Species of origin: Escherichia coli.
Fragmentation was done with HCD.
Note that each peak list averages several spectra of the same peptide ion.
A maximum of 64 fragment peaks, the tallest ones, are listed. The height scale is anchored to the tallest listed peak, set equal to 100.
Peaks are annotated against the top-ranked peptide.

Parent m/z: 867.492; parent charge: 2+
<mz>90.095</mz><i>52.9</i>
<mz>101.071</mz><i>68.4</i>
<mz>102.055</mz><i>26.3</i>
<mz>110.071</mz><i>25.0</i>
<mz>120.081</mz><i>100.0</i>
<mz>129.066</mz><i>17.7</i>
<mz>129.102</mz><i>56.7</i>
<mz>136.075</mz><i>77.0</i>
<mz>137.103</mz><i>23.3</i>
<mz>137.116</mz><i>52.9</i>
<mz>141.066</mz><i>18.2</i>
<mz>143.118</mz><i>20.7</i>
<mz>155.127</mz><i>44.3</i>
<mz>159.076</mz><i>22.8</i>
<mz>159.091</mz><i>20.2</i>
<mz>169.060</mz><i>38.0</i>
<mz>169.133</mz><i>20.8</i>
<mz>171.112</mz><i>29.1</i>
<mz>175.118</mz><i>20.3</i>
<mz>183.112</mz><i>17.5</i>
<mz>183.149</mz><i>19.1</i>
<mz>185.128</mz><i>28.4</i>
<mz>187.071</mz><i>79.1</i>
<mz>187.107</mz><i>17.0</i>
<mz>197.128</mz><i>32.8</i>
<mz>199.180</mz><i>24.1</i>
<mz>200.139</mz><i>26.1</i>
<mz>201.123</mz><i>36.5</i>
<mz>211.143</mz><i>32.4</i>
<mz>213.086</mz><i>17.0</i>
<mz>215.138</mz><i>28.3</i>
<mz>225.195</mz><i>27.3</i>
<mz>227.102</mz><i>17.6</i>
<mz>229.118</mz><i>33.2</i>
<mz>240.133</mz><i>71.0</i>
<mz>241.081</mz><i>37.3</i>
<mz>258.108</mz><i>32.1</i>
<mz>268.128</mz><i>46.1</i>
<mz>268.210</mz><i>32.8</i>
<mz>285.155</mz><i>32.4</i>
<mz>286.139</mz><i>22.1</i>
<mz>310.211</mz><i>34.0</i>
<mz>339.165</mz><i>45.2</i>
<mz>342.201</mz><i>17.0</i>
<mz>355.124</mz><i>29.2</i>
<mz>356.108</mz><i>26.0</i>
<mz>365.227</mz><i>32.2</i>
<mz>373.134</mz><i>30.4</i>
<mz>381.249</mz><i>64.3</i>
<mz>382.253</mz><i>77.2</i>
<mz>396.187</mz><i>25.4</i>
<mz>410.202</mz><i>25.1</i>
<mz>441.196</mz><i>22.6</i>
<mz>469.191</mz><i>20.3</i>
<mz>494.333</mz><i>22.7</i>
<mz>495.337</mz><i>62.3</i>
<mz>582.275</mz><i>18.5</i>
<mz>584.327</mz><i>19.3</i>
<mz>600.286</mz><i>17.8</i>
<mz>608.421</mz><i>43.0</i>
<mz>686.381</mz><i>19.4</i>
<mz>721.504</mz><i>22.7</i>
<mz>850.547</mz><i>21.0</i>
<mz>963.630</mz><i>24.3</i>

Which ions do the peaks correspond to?
155.127 is y(1), 268.210 is y(2), 382.253 is y(3), 495.337 is y(4), 608.421 is y(5), 721.504 is y(6), 850.547 is y(7), 963.630 is y(8), 187.071 is b(2), 286.139 is b(3), 137.116 is y(1)-H2O, 365.227 is y(3)-NH3, 169.060 is b(2)-H2O, 268.128 is b(3)-H2O, 396.187 is b(4)-H2O, 102.055 is a(1), 159.076 is a(2), 285.155 is int. GVQ, 342.201 is int. DIL, 355.124 is int. QED-H2O, 373.134 is int. QED, 101.071 is imm. Q

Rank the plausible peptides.
EGVQEDILEILLNLK[Label:13C(6)15N(2)] (confident)